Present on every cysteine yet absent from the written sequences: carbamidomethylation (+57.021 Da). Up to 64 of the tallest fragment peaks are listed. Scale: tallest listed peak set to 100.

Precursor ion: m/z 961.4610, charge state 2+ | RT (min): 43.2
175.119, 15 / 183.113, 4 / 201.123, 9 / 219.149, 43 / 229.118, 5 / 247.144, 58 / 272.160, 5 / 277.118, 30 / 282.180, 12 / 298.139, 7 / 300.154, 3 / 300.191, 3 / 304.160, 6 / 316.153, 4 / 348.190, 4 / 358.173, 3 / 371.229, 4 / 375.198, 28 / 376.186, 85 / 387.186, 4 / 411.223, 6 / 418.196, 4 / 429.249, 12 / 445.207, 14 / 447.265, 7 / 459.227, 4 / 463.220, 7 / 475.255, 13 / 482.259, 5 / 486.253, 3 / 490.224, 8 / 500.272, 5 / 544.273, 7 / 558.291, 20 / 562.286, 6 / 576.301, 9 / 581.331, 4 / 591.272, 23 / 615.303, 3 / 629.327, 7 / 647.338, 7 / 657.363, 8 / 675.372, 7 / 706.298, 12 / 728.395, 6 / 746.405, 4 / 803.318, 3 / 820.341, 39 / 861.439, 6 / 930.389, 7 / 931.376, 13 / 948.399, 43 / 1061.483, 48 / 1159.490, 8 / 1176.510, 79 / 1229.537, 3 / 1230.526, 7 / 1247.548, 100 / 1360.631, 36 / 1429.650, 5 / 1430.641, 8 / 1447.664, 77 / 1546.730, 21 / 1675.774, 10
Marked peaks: 1247.55 (y11), 376.19 (b3), 1176.51 (y10), 1447.66 (y13), 247.14 (b2), 1061.48 (y9), 219.15 (a2), 948.40 (y8), 820.34 (y7), 1360.63 (y12), 277.12 (FE internal), 375.20 (y3), 591.27 (y5), 1546.73 (y14), 175.12 (y1), 475.26 (b4), 931.38 (y8-NH3), 282.18 (VSL-H2O internal), 706.30 (y6), 1675.77 (y15), 201.12 (SL internal), 490.22 (y4), 657.36 (b6-H2O), 1159.49 (y10-NH3), 1430.64 (y13-NH3), 1230.53 (y11-NH3), 544.27 (b5-H2O), 930.39 (y8-H2O), 675.37 (b6), 463.22 (FEVS internal), 562.29 (b5), 304.16 (y2), 861.44 (b8), 728.40 (b7-H2O), 1429.65 (y13-H2O), 229.12 (EV internal), 272.16 (SLA internal), 348.19 (a3), 746.41 (b7), 183.11 (SL-H2O internal), 371.23 (VSLA internal), 387.19 (SLAD internal), 300.19 (VSL internal), 358.17 (b3-H2O), 1229.54 (y11-H2O), 803.32 (y7-NH3), 300.15 (LAD internal)
First choice: VFEVSLADLQNDTDAER
Probability correct: 99%
Formula: C81H128N22O32; Monoisotopic mass: 1920.9065 Da; Precursor error: +0.5 ppm; Intensity explained: 89%; Bonds covered: 15 of 16; Taxon: Nezara viridula; Residues the ladder does not order: V1-F2

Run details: Taxonomy: Nezara viridula. Sample conditions: material: salivary glands; sex and stage: mature female; extract: soluble protein extract, trypsin digest. The digest was prepared with trypsin. Source instrument: Q Exactive Plus.